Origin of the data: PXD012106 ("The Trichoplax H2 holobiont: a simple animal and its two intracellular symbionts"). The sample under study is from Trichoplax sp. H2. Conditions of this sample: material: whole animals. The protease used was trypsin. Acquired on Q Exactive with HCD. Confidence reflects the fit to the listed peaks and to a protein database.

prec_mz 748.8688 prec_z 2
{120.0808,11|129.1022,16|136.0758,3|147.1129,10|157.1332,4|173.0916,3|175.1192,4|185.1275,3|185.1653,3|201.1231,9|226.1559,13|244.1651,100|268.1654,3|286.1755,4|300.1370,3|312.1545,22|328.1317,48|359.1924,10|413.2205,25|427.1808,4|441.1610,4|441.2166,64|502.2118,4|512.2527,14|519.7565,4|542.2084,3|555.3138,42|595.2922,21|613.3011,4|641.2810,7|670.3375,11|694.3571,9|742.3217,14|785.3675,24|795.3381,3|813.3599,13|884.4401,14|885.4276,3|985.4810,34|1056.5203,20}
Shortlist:
#1 C(+39.99)LALATVDDPVDPK (favoured, 70%)
Measured neutral mass: 1495.723 Da
Peaks accounted for: 147.11 -> y1 +K | 244.17 -> y2 +P | 359.19 -> y3 +D | 555.31 -> y5 +PV | 670.34 -> y6 +D | 785.37 -> y7 +D | 884.44 -> y8 +V | 985.48 -> y9 +T | 1056.52 -> y10 +A | 328.13 -> b3 +C(+39.99)LA | 441.22 -> b4 +L | 512.25 -> b5 +A | 613.30 -> b6 +T | 129.10 -> y1-H2O | 226.16 -> y2-H2O | 519.76 -> y10-H2O++ | 595.29 -> b6-H2O | 694.36 -> b7-H2O | 300.14 -> a3 | 413.22 -> a4 | 157.13 -> LA-CO internal | 173.09 -> AT internal | 185.13 -> LA internal | 201.12 -> TV internal | 268.17 -> LAT-H2O internal | 286.18 -> LAT internal | 312.15 -> DPV internal | 427.18 -> VDDP internal